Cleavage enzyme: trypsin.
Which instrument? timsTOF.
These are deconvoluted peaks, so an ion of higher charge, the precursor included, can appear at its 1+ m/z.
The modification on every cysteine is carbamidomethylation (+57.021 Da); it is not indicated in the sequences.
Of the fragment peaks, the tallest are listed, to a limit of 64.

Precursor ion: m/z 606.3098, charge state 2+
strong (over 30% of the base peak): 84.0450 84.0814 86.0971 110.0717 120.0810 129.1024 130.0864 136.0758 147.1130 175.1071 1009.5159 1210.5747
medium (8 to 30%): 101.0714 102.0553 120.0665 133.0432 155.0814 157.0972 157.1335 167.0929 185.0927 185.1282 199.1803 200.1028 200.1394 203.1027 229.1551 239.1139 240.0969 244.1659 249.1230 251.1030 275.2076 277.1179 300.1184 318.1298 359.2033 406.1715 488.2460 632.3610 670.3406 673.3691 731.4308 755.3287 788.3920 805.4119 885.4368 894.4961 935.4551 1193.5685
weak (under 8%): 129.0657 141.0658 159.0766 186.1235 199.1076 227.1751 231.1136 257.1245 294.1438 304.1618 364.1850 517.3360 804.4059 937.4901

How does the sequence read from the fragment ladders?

Neutral mass 1210.605 Da (precursor m/z 606.3098, 2+).

The y series is read from the C-terminus and starts from water plus a proton (19.018):
y1 147.1130: +128.0952 = K
y2 275.2076: +128.0946 = K
y4 517.3360: +242.1284 = possibly E + L/I, or K + N
y5 632.3610: +115.0250 = D
y6 731.4308: +99.0698 = V
y7 894.4961: +163.0653 = Y
y8 1009.5159: +115.0198 = D
MH+ minus the last y ion: 202.10 = possibly A + M, or T + T

b series, read from the N-terminus, starting from a proton (1.007):
b2 203.1027: +202.0954 = possibly A + M, or T + T
b3 318.1298: +115.0271 = D

Combined: {202.0954}DYVD{242.1284}KK. These steps give only the mass of each gap.

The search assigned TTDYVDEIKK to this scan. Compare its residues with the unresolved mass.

202.0954 Da is TT, whose residues add up to 202.095.
242.1284 Da is EI, whose residues add up to 242.127.
The peptide's calculated mass is 1210.608 Da.

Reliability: 0.99
Identified fragments: immonium E-H2O at 84.0450 | immonium K-NH3 at 84.0814 | immonium L/I at 86.0971 | immonium E at 102.0553 | y1-H2O at 129.1024 | y1-NH3 at 130.0864 | immonium Y at 136.0758 | y1 at 147.1130 | a2 at 175.1071 | b2-H2O at 185.0927 | b2 at 203.1027 | y2 at 275.2076 | b3-H2O at 300.1184 | b3 at 318.1298 | y4 at 517.3360 | y5 at 632.3610 | y6 at 731.4308 | y7 at 894.4961 | y8 at 1009.5159